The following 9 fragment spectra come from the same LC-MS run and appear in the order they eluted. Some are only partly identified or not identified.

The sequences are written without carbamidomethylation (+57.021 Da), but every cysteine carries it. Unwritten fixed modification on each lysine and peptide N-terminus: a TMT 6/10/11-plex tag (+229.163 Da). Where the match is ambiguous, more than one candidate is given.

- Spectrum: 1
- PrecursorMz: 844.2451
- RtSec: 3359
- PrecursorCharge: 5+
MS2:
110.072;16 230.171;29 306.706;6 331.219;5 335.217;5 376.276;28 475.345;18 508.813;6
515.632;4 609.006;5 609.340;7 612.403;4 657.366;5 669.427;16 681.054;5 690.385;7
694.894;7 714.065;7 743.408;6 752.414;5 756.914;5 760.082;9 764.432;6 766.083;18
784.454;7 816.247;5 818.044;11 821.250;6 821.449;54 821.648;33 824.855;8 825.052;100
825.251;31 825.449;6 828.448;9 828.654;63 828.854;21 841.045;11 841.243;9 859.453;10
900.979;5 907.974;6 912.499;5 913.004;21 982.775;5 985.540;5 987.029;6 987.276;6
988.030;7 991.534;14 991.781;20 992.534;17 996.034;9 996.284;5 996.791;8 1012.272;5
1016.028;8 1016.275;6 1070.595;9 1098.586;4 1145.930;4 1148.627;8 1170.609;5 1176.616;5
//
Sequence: TAAKGEATAERPGEAAVASS[+79.9663]PSKANGQENGHVK - 70%; else TAAKGEATAERPGEAAVAS[+79.9663]SPSKANGQENGHVK - 15%; else TAAKGEATAERPGEAAVASSPS[+79.9663]KANGQENGHVK - 5%
Ions assigned for the leading candidate:
110.072: imm(H)
230.171: intact tag
306.706: y3++
331.219: b1
335.217: y4++
376.276: y1
475.345: y2
508.813: b6++
515.632: b11+++
612.403: y3
657.366: b16+++
669.427: y4
690.385: b17+++
694.894: b10++
714.065: b18+++
764.432: b11-NH3++
784.454: int. PSKANG
985.540: b16++
1070.595: b18++
1148.627: b20-H3PO4++

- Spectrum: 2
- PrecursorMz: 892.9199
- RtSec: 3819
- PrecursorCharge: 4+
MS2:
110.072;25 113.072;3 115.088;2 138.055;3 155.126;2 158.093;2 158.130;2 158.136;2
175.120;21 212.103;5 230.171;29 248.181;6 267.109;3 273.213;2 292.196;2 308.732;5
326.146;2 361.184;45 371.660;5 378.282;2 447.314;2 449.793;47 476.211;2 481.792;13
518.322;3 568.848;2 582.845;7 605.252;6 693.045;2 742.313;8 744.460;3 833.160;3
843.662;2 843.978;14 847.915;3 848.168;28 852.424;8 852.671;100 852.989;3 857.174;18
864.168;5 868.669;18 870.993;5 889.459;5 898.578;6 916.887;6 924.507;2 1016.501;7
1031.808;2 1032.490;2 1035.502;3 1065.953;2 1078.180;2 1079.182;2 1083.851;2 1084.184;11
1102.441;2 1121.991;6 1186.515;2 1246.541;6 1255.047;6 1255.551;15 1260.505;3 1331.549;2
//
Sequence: M[+15.9949]KLDHELS[+79.9663]LDRESEAGTGSSEHEDGER - 80%; else M[+15.9949]KLDHELSLDRES[+79.9663]EAGTGSSEHEDGER - 5%
Ions assigned for the leading candidate:
110.072: imm(H)
158.093: y1-NH3
175.120: y1
230.171: intact tag
361.184: y3
371.660: y6++
476.211: y4
481.792: b4++
605.252: y5
742.313: y6
898.578: b4-CH4SO
916.887: y17++
1031.808: b23+++
1102.441: y10
1121.991: y21-H3PO4++
1186.515: y22-H3PO4++
1255.047: y23-H3PO4++
1255.551: y23-H3PO4++ 13C
1260.505: y12
1331.549: y13

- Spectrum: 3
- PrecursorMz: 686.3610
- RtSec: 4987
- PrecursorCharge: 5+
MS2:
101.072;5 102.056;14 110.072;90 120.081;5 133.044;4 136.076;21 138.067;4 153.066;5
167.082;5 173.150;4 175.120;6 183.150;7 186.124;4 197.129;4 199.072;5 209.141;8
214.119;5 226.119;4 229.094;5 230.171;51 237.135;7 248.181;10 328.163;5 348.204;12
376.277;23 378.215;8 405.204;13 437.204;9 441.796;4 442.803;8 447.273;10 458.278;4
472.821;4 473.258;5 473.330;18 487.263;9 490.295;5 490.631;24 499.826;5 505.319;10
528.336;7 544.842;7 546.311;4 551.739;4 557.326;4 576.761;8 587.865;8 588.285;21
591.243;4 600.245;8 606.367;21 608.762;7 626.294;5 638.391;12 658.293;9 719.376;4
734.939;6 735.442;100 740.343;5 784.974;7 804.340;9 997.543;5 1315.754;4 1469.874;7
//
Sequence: ENDM[+15.9949]S[+79.9663]PSNNVVPIHVPPTTENKPK - 80%; else ENDM[+15.9949]SPS[+79.9663]NNVVPIHVPPTTENKPK - 10%
Ions assigned for the leading candidate:
102.056: imm(E)
110.072: imm(H)
186.124: int. NV-CO
197.129: int. VP
209.141: int. HV-CO
214.119: int. NV
229.094: int. NN
230.171: intact tag
237.135: int. HV
328.163: int. NNV
348.204: int. PIH
376.277: y1
447.273: int. VPIH
458.278: y8+++
472.821: y4++
473.258: b2
473.330: y2
490.631: y9+++
528.336: y5-H2O++
587.865: y6++
588.285: b3
638.391: y7++
735.442: y9++
784.974: y10++
804.340: b5-H3PO4
1469.874: y9

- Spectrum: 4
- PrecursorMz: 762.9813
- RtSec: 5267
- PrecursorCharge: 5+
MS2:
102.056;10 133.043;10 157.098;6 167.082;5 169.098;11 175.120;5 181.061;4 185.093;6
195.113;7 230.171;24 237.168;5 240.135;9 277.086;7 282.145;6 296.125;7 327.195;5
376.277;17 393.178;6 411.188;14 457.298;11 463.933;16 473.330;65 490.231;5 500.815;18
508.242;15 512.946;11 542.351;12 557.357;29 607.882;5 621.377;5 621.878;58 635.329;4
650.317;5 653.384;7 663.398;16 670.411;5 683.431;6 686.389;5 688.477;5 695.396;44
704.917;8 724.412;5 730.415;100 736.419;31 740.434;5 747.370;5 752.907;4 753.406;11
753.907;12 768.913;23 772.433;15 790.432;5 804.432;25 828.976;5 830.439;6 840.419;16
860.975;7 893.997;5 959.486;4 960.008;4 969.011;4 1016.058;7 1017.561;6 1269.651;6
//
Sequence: KTPQSLEM[+15.9949]M[+15.9949]AIESPPPSEPAAAECQS[+79.9663]PK - 99%
PTMs: oxidation on M8, oxidation on M9 and phosphorylation on S26; Molecular formula: C151[13C]12H268N36[15N]3O56PS3
Ions assigned:
102.056: imm(E)
133.043: imm(C(cam))
157.098: int. SP-CO
167.082: int. SP-H2O
169.098: int. PA
185.093: int. SP
195.113: int. PP
230.171: intact tag
237.168: y2++
240.135: int. PAA
277.086: int. EM[+15.9949]
282.145: int. SPP
376.277: y1
411.188: int. ESPP
457.298: b4++
473.330: y2
500.815: b5++
508.242: int. PPPSE
542.351: y3-H3PO4
557.357: b6++
621.878: b7++
635.329: y10-H3PO4++
670.411: y4-H3PO4
686.389: b8-H2O++
688.477: b2
695.396: b8++
768.913: b9++
804.432: b10++
830.439: y5-H3PO4
840.419: y14-H3PO4++
860.975: b11++
959.486: y6-H3PO4
960.008: b13-H2O++
969.011: b13++
1269.651: y10-H3PO4

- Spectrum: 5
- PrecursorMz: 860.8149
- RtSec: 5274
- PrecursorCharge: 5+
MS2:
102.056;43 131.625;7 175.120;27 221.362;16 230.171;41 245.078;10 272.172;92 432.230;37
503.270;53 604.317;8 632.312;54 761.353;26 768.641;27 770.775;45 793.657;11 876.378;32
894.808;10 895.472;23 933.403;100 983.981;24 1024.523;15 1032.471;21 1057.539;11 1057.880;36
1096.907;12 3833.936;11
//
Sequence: SDAEEDGVTGSQDEEDSKPKAEEDEILNRS[+79.9663]PR - 80%
Ions assigned:
102.056: imm(E)
175.120: y1
230.171: intact tag
245.078: int. ED
272.172: y2
432.230: b2
503.270: b3
604.317: a4
632.312: b4
761.353: b5
876.378: b6
933.403: b7
1032.471: b8

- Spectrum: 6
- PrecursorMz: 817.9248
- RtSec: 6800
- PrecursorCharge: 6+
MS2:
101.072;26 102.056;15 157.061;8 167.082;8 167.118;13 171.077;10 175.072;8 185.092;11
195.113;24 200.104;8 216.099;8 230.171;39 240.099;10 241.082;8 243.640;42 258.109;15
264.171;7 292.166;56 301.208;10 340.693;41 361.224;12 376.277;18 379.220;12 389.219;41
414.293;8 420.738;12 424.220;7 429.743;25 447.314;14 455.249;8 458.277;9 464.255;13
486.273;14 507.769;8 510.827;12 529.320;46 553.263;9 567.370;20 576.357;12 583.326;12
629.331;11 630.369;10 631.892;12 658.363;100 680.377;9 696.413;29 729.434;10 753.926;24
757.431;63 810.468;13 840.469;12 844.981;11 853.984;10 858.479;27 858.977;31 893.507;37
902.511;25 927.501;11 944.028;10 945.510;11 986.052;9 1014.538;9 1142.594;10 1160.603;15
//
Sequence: ALDEVTSSQPPPPPPPPPPTQEAQETT[+79.9663]PSLDEELSKEAK - 60%; else ALDEVTSSQPPPPPPPPPPTQEAQETTPS[+79.9663]LDEELSKEAK - 35%
Ions assigned for the leading candidate:
101.072: imm(Q)
102.056: imm(E)
157.061: int. SS-H2O
167.082: int. PS-H2O
167.118: int. PP-CO
175.072: int. SS
185.092: int. PS
195.113: int. PP
200.104: int. AQ
216.099: int. SQ
230.171: intact tag
240.099: int. QE-H2O
258.109: int. QE
292.166: int. PPP
301.208: b1
376.277: y1
389.219: int. PPPP
414.293: b2
424.220: int. PPTQ
447.314: y2
486.273: int. PPPPP
510.827: y5++
529.320: b3
553.263: int. PPTQE
567.370: y6++
576.357: y3
583.326: int. PPPPPP
630.369: a4
631.892: y7++
658.363: b4
696.413: y8++
729.434: a5
753.926: y9++
757.431: b5
810.468: y10++
840.469: b6-H2O
844.981: y11-H2O++
853.984: y11++
858.479: b6
893.507: y12-H2O++
902.511: y12++
927.501: b7-H2O
944.028: y13-H3PO4++
945.510: b7
1014.538: b8-H2O
1142.594: b9-H2O
1160.603: b9

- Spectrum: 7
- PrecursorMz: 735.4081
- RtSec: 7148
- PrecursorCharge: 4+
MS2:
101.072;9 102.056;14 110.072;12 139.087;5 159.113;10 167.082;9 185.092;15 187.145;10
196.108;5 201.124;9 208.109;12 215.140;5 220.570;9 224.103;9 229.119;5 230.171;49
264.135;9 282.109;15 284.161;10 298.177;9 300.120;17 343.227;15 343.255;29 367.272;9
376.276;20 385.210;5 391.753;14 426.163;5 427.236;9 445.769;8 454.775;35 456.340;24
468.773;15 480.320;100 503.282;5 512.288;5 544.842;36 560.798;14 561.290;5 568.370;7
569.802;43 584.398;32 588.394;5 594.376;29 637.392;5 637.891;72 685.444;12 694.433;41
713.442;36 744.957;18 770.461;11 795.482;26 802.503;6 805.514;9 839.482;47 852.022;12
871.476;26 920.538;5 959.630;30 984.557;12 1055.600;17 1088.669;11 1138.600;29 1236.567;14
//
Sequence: LLQEGS[+79.9663]PSDITTLSVEPEKK - 98%
PTMs: phosphorylation on S6; Molecular formula: C118[13C]12H220N26[15N]3O44P
Ions assigned:
101.072: imm(Q)
102.056: imm(E)
167.082: int. PS-H2O
185.092: int. PS
187.145: int. IT-CO
201.124: int. LS
215.140: int. IT
229.119: int. DI
230.171: intact tag
282.109: int. PSD-H2O
300.120: int. PSD
343.255: b1
367.272: y2++
376.276: y1
456.340: b2
480.320: y4++
544.842: y5++
584.398: b3
594.376: y6++
637.891: y7++
685.444: a4
694.433: y8++
713.442: b4
744.957: y9++
770.461: b5
795.482: y10++
839.482: b6-H3PO4
852.022: y11++
959.630: y4
1088.669: y5
1138.600: b9-H3PO4
1236.567: b9

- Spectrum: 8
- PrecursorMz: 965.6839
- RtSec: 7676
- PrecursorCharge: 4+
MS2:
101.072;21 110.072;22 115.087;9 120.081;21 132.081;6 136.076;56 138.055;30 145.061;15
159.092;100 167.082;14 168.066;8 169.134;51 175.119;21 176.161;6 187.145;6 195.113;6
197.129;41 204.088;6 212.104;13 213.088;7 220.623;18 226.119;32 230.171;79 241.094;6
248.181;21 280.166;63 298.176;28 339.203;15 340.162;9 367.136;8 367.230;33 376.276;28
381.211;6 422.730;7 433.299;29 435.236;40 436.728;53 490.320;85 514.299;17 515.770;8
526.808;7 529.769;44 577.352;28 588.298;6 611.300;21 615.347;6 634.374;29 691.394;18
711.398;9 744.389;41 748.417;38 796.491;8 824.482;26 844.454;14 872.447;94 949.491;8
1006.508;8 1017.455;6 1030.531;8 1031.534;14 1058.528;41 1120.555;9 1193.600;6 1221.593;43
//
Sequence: HFTEQWYPVTLPTGS[+79.9663]GGS[+79.9663]GGM[+15.9949]GSGGGGGSGGGSGGK - 10%; else HFTEQWYPVT[+79.9663]LPTGS[+79.9663]GGSGGM[+15.9949]GSGGGGGSGGGSGGK - 10%; else HFTEQWYPVTLPTGS[+79.9663]GGSGGM[+15.9949]GS[+79.9663]GGGGGSGGGSGGK - 10%; else HFTEQWYPVT[+79.9663]LPTGSGGS[+79.9663]GGM[+15.9949]GSGGGGGSGGGSGGK - 10%
Ions assigned for the leading candidate:
101.072: imm(Q)
110.072: imm(H)
120.081: imm(F)
136.076: imm(Y)
145.061: int. GS
159.092: imm(W)
169.134: int. PV-CO
197.129: int. PV
230.171: intact tag
280.166: int. PVT-H2O
298.176: int. PVT
367.230: b1
376.276: y1
433.299: y2
436.728: b5++
490.320: y3
514.299: b2
529.769: b6++
577.352: y4
611.300: b7++
615.347: b3
634.374: y5
691.394: y6
744.389: b4
748.417: y7
844.454: a5
872.447: b5
949.491: y10
1006.508: y11
1030.531: a6
1058.528: b6
1120.555: y13
1193.600: a7
1221.593: b7

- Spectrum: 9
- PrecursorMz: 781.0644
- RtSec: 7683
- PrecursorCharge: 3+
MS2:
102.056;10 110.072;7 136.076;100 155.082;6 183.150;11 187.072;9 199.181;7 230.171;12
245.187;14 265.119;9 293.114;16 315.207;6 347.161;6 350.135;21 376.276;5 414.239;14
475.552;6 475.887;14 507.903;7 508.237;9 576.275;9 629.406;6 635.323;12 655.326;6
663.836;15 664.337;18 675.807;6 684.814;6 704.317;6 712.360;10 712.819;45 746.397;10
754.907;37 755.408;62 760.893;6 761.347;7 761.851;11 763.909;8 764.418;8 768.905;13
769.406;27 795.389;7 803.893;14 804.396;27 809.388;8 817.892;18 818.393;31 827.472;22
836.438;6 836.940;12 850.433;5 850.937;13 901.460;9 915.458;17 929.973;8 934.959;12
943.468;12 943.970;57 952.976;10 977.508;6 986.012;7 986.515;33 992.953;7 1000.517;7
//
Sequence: SRRES[+79.9663]PESEGPIYEGLIL - 99%
PTMs: phosphorylation on S5; Molecular formula: C96[13C]4H163N25[15N]O36P
Ions assigned:
102.056: imm(E)
136.076: imm(Y)
230.171: intact tag
245.187: y2
315.207: b3++
350.135: int. YEG
414.239: b5-H3PO4++
576.275: b7++
629.406: b3
635.323: b9-H3PO4++
663.836: b10-H3PO4++
664.337: b10-H3PO4++ 13C
675.807: b9-NH3++
704.317: b10-NH3++
712.360: b11-H3PO4++
712.819: b10++
761.347: b11++
761.851: b11++ 13C
768.905: b12-H3PO4++
817.892: b12++
818.393: b12++ 13C
827.472: b5-H3PO4
850.433: b13-H3PO4++
943.468: b15-H3PO4++

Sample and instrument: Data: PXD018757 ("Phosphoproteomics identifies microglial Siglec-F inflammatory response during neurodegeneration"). Organism: Mus musculus. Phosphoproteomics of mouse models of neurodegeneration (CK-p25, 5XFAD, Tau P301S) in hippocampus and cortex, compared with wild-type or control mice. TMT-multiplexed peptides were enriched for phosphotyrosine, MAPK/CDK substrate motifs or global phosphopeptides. Conditions of this sample: method: TMT labelled, phosphopeptide enrichment, LC-MS/MS. For digestion, trypsin was used. Fragmentation technique: HCD.